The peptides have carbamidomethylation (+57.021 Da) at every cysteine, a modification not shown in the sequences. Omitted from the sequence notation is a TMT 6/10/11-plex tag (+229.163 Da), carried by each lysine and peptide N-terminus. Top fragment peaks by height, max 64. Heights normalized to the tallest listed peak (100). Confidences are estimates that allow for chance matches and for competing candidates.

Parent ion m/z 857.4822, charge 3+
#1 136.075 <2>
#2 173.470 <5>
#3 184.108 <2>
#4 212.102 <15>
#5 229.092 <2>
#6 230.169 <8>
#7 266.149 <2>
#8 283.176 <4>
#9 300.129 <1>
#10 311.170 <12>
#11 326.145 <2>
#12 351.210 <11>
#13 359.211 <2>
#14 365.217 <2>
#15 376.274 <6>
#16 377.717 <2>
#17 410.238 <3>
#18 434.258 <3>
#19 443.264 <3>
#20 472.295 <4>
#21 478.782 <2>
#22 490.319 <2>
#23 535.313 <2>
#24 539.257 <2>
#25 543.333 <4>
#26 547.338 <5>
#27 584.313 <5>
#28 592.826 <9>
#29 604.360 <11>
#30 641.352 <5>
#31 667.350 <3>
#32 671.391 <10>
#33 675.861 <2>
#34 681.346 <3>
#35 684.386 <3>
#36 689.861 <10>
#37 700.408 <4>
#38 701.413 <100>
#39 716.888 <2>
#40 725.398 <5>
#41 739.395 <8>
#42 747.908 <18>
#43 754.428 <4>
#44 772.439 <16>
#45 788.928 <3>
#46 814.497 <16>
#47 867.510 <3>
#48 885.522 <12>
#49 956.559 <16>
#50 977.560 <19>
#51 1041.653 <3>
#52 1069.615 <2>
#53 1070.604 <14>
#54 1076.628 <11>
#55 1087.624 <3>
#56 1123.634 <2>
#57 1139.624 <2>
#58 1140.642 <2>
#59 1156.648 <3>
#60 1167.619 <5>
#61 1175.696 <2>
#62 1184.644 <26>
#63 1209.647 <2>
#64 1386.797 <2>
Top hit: EIAQTLANNPNVVYLPGGNK
Certainty: 99%
Competing matches: none
Modifications: only the fixed ones
Chemical formula: C109[13C]8H190N28[15N]2O34
Mass error: -0.9 ppm
Intensity explained: 75%
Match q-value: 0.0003
From protein: Prohibitin (CTHT_0063420, G0SEE1)
Protein positions: 246-265
Peak assignments: 376.274 [y(1)] | 490.319 [y(2)] | 547.338 [y(3)] | 604.360 [y(4)] | 701.413 [y(5)] | 351.210 [y(5)(2+)] | 814.497 [y(6)] | 977.560 [y(7)] | 1076.628 [y(8)] | 1175.696 [y(9)] | 1386.797 [y(11)] | 359.211 [b(1)] | 472.295 [b(2)] | 543.333 [b(3)] | 671.391 [b(4)] | 772.439 [b(5)] | 885.522 [b(6)] | 956.559 [b(7)] | 1070.604 [b(8)] | 1184.644 [b(9)] | 684.386 [y(5)-NH3] | 754.428 [b(5)-H2O] | 867.510 [b(6)-H2O] | 1167.619 [b(9)-NH3] | 1156.648 [a(9)] | 184.108 [internal-NP-CO] | 212.102 [internal-NP] | 229.092 [internal-NN] | 300.129 [internal-ANN] | 311.170 [internal-PNV] | 326.145 [internal-NNP] | 410.238 [internal-PNVV] | 136.075 [imm Y] | 230.169 [whole tag]

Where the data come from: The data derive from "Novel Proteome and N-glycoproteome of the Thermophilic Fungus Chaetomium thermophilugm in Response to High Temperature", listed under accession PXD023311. Sample: Thermochaetoides thermophila. Recorded for this sample: strain: CGMCC 3.17990; material: mycelium; medium: CCM medium; time: 3 days growth; temperature: 30, 50 and 55 °C mixed in one TMT set; fraction: 17. Peptides were produced with trypsin as the protease. Fragmentation by HCD; spectra measured on Q Exactive Plus.